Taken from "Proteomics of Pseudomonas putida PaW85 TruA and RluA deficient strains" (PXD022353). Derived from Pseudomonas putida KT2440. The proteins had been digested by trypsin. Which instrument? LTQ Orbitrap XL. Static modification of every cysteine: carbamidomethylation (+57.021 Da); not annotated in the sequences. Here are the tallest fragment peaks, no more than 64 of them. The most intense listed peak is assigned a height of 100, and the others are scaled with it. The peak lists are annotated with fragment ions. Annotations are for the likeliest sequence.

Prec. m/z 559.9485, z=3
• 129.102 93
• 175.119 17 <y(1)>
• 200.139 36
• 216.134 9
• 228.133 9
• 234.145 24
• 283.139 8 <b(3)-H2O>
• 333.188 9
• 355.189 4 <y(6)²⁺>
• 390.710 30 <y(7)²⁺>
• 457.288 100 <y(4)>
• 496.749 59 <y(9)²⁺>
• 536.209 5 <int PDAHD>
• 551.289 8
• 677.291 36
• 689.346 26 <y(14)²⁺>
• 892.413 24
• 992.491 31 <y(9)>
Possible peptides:
1. DGKGAGTVPDAHDPGKR | strong
Modified residues: none
Monoisotopic mass: 1676.8230 Da
Error: +0.4 ppm
Bonds covered: 6 of 16
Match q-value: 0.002
Protein: Catalase-peroxidase (katG, Q88GQ0)
Location: 372-388
Residues the ladder does not order: D1-K3, G4-V8, P9-D10, H12-D13, P14-K16